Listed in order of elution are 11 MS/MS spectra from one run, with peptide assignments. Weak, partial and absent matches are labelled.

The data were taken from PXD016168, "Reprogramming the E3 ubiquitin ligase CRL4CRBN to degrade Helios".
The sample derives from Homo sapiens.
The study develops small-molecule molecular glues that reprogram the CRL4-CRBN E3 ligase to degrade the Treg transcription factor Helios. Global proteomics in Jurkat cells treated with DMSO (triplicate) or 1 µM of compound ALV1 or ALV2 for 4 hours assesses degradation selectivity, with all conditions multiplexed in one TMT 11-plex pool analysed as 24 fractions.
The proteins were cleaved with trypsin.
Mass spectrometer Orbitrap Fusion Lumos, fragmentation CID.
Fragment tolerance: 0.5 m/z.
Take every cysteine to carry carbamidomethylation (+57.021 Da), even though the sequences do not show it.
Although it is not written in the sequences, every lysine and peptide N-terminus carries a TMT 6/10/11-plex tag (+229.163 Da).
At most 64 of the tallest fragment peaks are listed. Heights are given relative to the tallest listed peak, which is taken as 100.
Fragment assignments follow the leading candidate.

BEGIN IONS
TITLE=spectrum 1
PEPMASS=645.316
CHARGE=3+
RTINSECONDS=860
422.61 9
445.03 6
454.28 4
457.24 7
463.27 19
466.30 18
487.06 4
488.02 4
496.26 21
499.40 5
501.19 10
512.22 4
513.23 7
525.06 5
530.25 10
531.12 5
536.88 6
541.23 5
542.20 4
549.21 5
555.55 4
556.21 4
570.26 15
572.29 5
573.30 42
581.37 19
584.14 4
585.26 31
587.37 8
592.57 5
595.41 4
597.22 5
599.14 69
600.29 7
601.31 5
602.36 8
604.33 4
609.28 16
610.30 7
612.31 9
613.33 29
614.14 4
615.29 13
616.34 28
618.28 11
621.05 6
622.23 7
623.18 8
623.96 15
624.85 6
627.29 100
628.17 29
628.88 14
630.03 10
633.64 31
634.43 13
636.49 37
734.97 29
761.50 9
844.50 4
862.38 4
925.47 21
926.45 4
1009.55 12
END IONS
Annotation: y4+ (466.30), y5+ +M[Oxidation] (613.33), y8+ +PTN (925.47), y8++ (463.27), y9++ +M[Oxidation] (536.88), y10++ +T (587.37), b6+ (761.50), b7+ +T (862.38), b8+ +M[Oxidation] (1009.55), b10++ +PT (604.33), b12++ +NM[Oxidation] (734.97), b5-H2O+ (615.29), b7-H2O+ (844.50), b8-H2O++ (496.26), y5+ 13C (614.14), y8+ 13C (926.45)
ID: AGTSSQTM[Oxidation]PTNM[Oxidation]PPPR - 90%
Molecular formula: C76[13C]4H133N22[15N]O28S2; Bond coverage: 6 of 15; Precursor neutral mass: 1932.926 Da

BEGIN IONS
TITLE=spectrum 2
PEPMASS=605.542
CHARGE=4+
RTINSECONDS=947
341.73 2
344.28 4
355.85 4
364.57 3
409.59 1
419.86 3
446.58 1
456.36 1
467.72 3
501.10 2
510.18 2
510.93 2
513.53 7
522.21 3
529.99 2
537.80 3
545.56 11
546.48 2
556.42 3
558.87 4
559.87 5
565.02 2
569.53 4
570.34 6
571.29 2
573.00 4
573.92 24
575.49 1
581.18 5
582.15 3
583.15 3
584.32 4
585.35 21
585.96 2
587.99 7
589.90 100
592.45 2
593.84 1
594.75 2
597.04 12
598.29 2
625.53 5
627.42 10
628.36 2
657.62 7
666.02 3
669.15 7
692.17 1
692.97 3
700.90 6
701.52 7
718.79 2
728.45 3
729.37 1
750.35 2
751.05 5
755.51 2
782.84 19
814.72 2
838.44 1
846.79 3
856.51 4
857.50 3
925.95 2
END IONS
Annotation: y9++ (545.56), y12++ +SSH (700.90), y13++ +Y (782.84), b1+ +N (344.28), b3+ +PE (570.34), b4+ +G (627.42), b5+ +T (728.45), b6+ +Q (856.51), b10++ (666.02), b3+ 13C (571.29), b5+ 13C (729.37), b6+ 13C (857.50)
ID: NPEGTQYSSHPQM[Oxidation]AAM[Oxidation]RPR - 99%
Molecular formula: C97[13C]4H160N31[15N]O33S2; Bond coverage: 7 of 18; Precursor neutral mass: 2418.139 Da

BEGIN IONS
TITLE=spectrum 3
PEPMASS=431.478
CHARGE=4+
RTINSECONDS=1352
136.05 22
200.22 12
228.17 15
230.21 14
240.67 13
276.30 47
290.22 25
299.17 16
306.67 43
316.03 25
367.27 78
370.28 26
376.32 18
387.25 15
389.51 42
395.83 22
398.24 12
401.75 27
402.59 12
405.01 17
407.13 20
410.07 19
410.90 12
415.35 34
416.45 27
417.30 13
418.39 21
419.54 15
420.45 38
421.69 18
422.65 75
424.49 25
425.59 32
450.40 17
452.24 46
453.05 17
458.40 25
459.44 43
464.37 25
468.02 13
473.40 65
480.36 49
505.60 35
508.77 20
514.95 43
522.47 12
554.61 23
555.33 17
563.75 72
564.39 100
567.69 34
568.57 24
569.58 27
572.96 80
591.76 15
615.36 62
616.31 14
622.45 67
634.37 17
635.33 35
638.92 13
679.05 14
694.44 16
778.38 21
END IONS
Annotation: y3+ +NYR (452.24), y4+ +Y (615.36), y5+ +Y (778.38), y6++ +H (458.40), y7++ +T (508.77), y8++ +Q (572.96), y9++ +V (622.45), y9+++ (415.35), y10++ +L (679.05), b1+ +H (367.27), b2+ +L (480.36), b2++ (240.67), b3++ +V (290.22), b5++ +QT (405.01), b6++ +H (473.40), imm Y (136.05), y3+ 13C (453.05), y4+ 13C (616.31)
ID: HLVQTHYYNYR - 99%
Molecular formula: C77[13C]4H116N21[15N]O20; Bond coverage: 8 of 10; Precursor neutral mass: 1721.883 Da

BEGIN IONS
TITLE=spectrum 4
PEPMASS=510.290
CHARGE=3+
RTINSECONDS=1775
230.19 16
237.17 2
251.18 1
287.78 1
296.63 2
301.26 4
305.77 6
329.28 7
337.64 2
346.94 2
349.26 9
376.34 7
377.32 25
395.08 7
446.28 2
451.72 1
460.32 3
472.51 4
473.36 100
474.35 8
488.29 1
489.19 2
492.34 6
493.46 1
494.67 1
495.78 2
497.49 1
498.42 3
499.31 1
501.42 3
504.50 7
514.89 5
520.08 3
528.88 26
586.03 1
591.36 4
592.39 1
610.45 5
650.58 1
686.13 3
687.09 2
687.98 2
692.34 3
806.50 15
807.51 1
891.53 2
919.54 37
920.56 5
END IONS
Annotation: y1+ +K (376.34), y2+ +P (473.36), y3+ +H (610.45), y3++ (305.77), b2+ +ET (460.32), b3+ +M (591.36), b4+ +T (692.34), b4++ (346.94), b5+ +N (806.50), b6+ +L (919.54), b7++ +H (528.88), y2+ 13C (474.35), b5+ 13C (807.51)
ID: ETMTNLHPK - 99%
Molecular formula: C61[13C]8H115N15[15N]2O19S; Bond coverage: 7 of 8; Precursor neutral mass: 1527.848 Da

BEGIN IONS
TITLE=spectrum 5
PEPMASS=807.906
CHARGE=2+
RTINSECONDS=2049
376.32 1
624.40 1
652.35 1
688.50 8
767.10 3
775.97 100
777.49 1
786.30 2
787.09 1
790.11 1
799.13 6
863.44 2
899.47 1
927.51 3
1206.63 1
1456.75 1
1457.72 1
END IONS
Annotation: y1+ +K (376.32), y5+ (688.50), b3+ +DCF (652.35), b5+ +M[Oxidation]Q (927.51), a3+ (624.40), parent-H2O++ (799.13)
ID: DCFM[Oxidation]QPGGTK - 90%
Molecular formula: C63[13C]8H113N15[15N]2O21S2; Bond coverage: 3 of 9; Precursor neutral mass: 1613.797 Da

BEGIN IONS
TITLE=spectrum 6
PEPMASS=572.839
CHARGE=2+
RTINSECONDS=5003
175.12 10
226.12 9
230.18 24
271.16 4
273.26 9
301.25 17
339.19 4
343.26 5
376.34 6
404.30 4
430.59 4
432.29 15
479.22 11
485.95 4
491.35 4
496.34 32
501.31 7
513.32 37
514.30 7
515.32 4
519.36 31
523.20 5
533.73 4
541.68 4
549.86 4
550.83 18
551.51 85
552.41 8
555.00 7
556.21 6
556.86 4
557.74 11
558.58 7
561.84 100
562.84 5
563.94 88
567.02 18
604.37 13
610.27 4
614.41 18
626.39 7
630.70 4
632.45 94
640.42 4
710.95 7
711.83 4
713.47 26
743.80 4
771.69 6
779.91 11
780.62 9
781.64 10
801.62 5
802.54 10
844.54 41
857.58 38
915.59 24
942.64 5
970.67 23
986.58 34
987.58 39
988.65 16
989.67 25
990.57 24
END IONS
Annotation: y1+ +R (175.12), y4+ +PQI (513.32), y5+ +I (626.39), y6+ +S (713.47), y7+ +M (844.54), b1+ +A (301.25), b2+ +M (432.29), b3+ +S (519.36), b4+ +I (632.45), b6+ +PQ (857.58), b7+ +I (970.67), y2-NH3+ (271.16), y4-NH3+ (496.34), b3-H2O+ (501.31), b4-H2O+ (614.41), a1+ (273.26), a2+ (404.30), a3+ (491.35), a7+ (942.64), parent-H2O++ (563.94), y4+ 13C (514.30)
ID: AMSIPQIR - 99%
Molecular formula: C47[13C]4H90N13[15N]O13S; Bond coverage: 6 of 7; Precursor neutral mass: 1143.663 Da

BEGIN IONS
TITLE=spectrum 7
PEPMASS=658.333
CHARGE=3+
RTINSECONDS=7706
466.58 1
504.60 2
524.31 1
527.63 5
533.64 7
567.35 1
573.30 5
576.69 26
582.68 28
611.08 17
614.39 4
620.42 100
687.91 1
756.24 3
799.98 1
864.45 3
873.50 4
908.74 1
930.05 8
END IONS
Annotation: b11++ (756.24), b11+++ (504.60), b13+++ +SF (582.68), b14+++ +L (620.42), b13-H2O+++ or b13-NH3+++ (576.69)
ID: EDREGDDLTLHSFLP - 60%; something else - 40%
Precursor neutral mass: 1971.977 Da

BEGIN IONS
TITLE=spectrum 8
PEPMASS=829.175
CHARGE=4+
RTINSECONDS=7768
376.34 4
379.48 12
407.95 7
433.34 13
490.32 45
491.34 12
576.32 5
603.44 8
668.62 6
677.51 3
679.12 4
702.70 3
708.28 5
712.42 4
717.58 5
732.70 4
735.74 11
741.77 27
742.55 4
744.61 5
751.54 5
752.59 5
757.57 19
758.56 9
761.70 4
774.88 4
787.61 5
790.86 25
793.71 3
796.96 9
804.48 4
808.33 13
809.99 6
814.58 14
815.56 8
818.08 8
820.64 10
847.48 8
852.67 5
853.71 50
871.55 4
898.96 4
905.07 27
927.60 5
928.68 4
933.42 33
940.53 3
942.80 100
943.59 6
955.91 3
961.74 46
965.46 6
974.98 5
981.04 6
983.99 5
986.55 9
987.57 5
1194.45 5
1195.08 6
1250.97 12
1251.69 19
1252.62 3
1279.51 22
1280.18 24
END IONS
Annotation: y1+ +K (376.34), y2+ +G (433.34), y3+ +G (490.32), y4+ +L (603.44), y6+ +PG (757.57), y6++ (379.48), y7+ +G (814.58), y8+ +L (927.60), b5+ (751.54), b21++ (1250.97), b22++ +G (1279.51), y3+ 13C (491.34), y6+ 13C (758.56), y7+ 13C (815.56), y8+ 13C (928.68)
ID: TFSEGTHFTESHSSLSSSTFLGPGLGGK - 90%
Molecular formula: C141[13C]8H227N35[15N]2O48; Bond coverage: 8 of 27; Precursor neutral mass: 3312.671 Da

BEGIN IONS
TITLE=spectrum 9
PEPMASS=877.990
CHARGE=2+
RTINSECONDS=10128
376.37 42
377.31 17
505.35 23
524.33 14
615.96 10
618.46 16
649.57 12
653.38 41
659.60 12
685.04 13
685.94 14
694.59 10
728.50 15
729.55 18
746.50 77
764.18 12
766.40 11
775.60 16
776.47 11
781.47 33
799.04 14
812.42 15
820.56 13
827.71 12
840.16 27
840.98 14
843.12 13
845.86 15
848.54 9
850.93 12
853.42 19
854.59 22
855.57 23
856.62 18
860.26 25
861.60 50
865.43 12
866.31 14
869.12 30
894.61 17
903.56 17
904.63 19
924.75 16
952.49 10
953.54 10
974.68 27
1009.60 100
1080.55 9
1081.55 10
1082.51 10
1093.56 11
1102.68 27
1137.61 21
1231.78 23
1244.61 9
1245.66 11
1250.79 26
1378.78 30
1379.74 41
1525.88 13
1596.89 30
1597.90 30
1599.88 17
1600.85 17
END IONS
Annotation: y1+ +K (376.37), y2+ +E (505.35), y3+ +I (618.46), y4+ +Q (746.50), y5+ +D (861.60), y6+ +L (974.68), y7+ +Q (1102.68), y8+ +E (1231.78), y9+ +F (1378.78), b1+ +F (377.31), b2+ +F (524.33), b3+ +E (653.38), b4+ +Q (781.47), b5+ +L (894.61), b6+ +D (1009.60), b7+ +Q (1137.61), b8+ +I (1250.79), b9+ +E (1379.74), y4-H2O+ (728.50), parent-H2O++ (869.12)
ID: FFEQLDQIEK - 99%
Molecular formula: C76[13C]8H129N15[15N]2O23; Bond coverage: 9 of 9; Precursor neutral mass: 1753.965 Da

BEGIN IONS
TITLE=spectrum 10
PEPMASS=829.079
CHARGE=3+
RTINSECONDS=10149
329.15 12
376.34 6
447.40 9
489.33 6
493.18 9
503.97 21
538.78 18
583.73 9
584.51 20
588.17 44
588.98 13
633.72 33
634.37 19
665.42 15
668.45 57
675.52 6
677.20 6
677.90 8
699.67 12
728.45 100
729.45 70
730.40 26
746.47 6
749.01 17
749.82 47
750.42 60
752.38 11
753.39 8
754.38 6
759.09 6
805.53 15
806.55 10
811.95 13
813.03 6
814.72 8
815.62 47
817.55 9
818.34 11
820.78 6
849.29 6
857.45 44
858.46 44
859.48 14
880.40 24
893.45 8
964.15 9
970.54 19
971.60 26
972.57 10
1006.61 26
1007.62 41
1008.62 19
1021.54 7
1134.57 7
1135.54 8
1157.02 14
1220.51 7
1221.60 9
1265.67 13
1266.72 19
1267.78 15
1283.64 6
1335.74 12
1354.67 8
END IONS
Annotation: y6+ (728.45), y7+ +E (857.45), y8+ +L (970.54), y10+ +SY (1220.51), b5+ (746.47), b6+ +F (893.45), b7+ +I (1006.61), b9+ +CV (1265.67), b9++ (633.72), b10++ +S (677.20), a2+ (376.34)
ID: SSVQDFICVSYLEPEQQAR - 90%
Molecular formula: C105[13C]4H170N27[15N]O36S; Bond coverage: 8 of 18; Precursor neutral mass: 2484.215 Da

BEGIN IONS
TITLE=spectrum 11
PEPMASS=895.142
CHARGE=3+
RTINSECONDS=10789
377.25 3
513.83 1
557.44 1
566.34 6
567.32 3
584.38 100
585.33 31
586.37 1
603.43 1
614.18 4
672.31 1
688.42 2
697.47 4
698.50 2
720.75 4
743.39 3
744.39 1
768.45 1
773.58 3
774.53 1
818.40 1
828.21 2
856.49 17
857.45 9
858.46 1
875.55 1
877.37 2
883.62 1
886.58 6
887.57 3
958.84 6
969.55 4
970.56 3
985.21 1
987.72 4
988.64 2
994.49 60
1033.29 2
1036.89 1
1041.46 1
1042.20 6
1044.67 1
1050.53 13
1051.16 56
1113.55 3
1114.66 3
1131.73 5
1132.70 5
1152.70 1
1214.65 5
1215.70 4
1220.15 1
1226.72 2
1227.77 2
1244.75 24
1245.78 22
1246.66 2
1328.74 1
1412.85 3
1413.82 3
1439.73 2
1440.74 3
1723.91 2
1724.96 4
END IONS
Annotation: y6+ (584.38), y7+ +L (697.47), y8+ +A (768.45), y14+ (1439.73), b1+ +F (377.25), b3+ +PE (603.43), b5+ +GL (773.58), b6+ +I (886.58), b7+ +T (987.72), b8+ +G (1044.67), b9+ +S (1131.73), b10+ +L (1244.75), b12+ +PA (1412.85), b16++ (958.84), b17++ +A (994.49), b18++ +L (1050.53), b7-H2O+ (969.55), y6+ 13C (585.33), y7+ 13C (698.50), b5+ 13C (774.53), b6+ 13C (887.57), b7-H2O+ 13C (970.56), b7+ 13C (988.64), b10+ 13C (1245.78)
ID: FPEGLITGSLPASCQQALPPGSAR - 99%
Molecular formula: C115[13C]4H192N31[15N]O36S; Bond coverage: 12 of 23; Precursor neutral mass: 2682.404 Da